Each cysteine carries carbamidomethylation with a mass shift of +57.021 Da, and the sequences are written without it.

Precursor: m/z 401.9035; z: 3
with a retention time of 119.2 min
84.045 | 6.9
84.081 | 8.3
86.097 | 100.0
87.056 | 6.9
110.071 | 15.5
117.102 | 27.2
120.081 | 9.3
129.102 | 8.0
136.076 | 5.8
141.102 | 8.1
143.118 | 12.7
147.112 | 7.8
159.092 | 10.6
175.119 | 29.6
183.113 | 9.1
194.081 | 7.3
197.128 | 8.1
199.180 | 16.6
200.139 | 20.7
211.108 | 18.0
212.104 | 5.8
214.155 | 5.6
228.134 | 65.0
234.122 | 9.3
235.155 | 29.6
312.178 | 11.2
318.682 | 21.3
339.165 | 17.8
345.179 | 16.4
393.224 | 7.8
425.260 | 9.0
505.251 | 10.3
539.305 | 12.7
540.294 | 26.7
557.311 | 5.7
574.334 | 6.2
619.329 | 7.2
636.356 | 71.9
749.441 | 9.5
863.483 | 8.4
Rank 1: VQLNLPNLHR
Estimated probability: 99%
Calculated monoisotopic mass: 1202.6884 Da
Share of listed intensity explained: 60%
Backbone bonds with an ion: 8 of 9
Measured neutral mass: 1202.689 Da
Order not fixed by the main ion series: V1-Q2
Assignments:
84.045 → imm. Q-NH3
86.097 → imm. L/I
87.056 → imm. N
110.071 → imm. H
175.119 → y1+
200.139 → a2+
211.108 → b2-NH3+
212.104 → int(PN)
228.134 → b2+
312.178 → y2+
318.682 → y5++
425.260 → y3+
539.305 → y4+
619.329 → y5-NH3+
636.356 → y5+
749.441 → y6+
863.483 → y7+

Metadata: The specimen is from Homo sapiens. The method of fragmentation was HCD.